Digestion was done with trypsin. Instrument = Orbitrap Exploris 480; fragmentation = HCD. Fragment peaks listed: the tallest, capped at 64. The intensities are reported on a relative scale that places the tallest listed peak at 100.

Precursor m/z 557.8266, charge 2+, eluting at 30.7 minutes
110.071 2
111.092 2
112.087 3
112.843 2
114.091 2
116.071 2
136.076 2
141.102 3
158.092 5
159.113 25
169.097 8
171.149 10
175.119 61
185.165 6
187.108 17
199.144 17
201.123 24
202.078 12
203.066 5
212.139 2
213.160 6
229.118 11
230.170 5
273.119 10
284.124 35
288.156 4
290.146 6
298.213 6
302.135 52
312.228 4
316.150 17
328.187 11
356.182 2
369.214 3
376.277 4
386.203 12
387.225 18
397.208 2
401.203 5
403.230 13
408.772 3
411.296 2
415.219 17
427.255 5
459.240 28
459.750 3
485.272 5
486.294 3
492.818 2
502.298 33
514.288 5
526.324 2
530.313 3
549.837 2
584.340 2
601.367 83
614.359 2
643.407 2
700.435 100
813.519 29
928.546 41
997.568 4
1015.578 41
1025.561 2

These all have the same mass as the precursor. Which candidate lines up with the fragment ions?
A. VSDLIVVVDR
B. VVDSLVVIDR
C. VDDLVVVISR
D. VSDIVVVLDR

VSDIVVVLDR, option D. In terms of matched b and y ions, the counts are 9 for A, 9 for B, 2 for C and 13 for D.

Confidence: high, 99%
Ion assignments: y1 = 175.119, y2 = 290.146, y3 = 403.230, y4 = 502.298, y5 = 601.367, y6 = 700.435, y7 = 813.519, y8 = 928.546, y9 = 1015.578, b2 = 187.108, b3 = 302.135, b4 = 415.219, b5 = 514.288, y1-NH3 = 158.092, y2-NH3 = 273.119, y3-NH3 = 386.203, y4-NH3 = 485.272, y5-NH3 = 584.340, y9-H2O = 997.568, b2-H2O = 169.097, b3-H2O = 284.124, b4-H2O = 397.208, a2 = 159.113, a4 = 387.225, a5 = 486.294, VV-CO internal = 171.149, IV-CO internal = 185.165, VV internal = 199.144, DI-CO internal = 201.123, SD internal = 203.066, IV internal = 213.160, DI internal = 229.118, VVV internal = 298.213, IVV internal = 312.228, SDI internal = 316.150, DIV internal = 328.187, IVVV internal = 411.296, DIVV internal = 427.255, imm. R-NH3 = 112.087